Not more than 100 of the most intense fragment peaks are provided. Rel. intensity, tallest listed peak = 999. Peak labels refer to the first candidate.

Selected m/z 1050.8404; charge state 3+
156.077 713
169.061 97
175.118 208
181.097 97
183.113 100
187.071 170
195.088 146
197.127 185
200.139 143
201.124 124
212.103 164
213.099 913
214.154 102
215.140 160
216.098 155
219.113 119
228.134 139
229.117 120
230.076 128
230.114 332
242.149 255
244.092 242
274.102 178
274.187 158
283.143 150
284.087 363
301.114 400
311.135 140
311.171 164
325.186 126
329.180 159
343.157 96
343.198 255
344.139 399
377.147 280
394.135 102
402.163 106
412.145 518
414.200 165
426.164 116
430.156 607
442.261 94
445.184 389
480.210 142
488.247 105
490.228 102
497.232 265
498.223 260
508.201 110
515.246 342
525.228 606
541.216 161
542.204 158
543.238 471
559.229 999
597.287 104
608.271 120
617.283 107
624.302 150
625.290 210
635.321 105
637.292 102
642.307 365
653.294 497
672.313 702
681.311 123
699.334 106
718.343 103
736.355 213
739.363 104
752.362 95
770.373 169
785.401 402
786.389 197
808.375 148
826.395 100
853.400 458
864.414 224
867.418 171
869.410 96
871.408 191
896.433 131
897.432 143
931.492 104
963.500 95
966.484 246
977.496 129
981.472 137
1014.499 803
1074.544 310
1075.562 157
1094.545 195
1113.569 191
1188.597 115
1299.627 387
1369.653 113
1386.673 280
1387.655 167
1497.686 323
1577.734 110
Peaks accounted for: 156.077 is y1 +H | 213.099 is y2 +G | 344.139 is y3 +M | 445.184 is y4 +T | 559.229 is y5 +N | 672.313 is y6 +L | 785.401 is y7 +L | 1014.499 is y9 +TQ | 1113.569 is y10 +V | 1299.627 is y12 +GE | 1386.673 is y13 +S | 187.071 is b2 +EG | 430.156 is b4 +DQ | 543.238 is b5 +I | 642.307 is b6 +V | 699.334 is b7 +G | 770.373 is b8 +A | 871.408 is b9 +T | 195.088 is y2-H2O | 541.216 is y5-H2O | 542.204 is y5-NH3 | 896.433 is y8-NH3 | 1369.653 is y13-NH3 | 1497.686 is y14-NH3 | 169.061 is b2-H2O | 284.087 is b3-H2O | 412.145 is b4-H2O | 525.228 is b5-H2O | 624.302 is b6-H2O | 625.290 is b6-NH3 | 681.311 is b7-H2O | 752.362 is b8-H2O | 853.400 is b9-H2O | 966.484 is b10-H2O | 274.102 is a3 | 402.163 is a4 | 515.246 is a5 | 183.113 is int VT-H2O | 197.127 is int TI-H2O | 200.139 is int NL-CO | 201.124 is int VT | 212.103 is int TQ-H2O | 214.154 is int QI-CO | 215.140 is int TI | 216.098 is int QS | 228.134 is int NL | 229.117 is int EV | 230.076 is int DN | 230.114 is int TQ | 242.149 is int QI | 244.092 is int DQ | 301.114 is int GDQ | 311.171 is int LQS-H2O | 325.186 is int TQL-H2O | 329.180 is int LQS | 343.198 is int TQL | 377.147 is int FDN | 414.200 is int GDQI | 426.164 is int YFD | 490.228 is int FDNL | 897.432 is y8-NH3 M+1
Proposed peptide: EGDQIVGATIYFDNLQSGEVTQLLNTMGH
Confidence: 99%
Modified residues: none
Calculated mass: 3149.4975 Da
Error: +0.6 ppm
From protein: Neuroblast differentiation-associated protein AHNAK (AHNAK, Q09666)
Measured neutral mass: 3149.499 Da
Peptide ends: one end was not made by the enzyme

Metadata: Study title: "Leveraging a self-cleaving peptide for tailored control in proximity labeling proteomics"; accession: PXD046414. Sampled organism(s): Homo sapiens. Experimental condition: material: cells; extract: streptavidin pull-down of biotinylated proteins. Cleavage enzyme: trypsin. Instrument of acquisition: Q Exactive HF. Charge deconvolution was applied to those fragments whose charge was readable.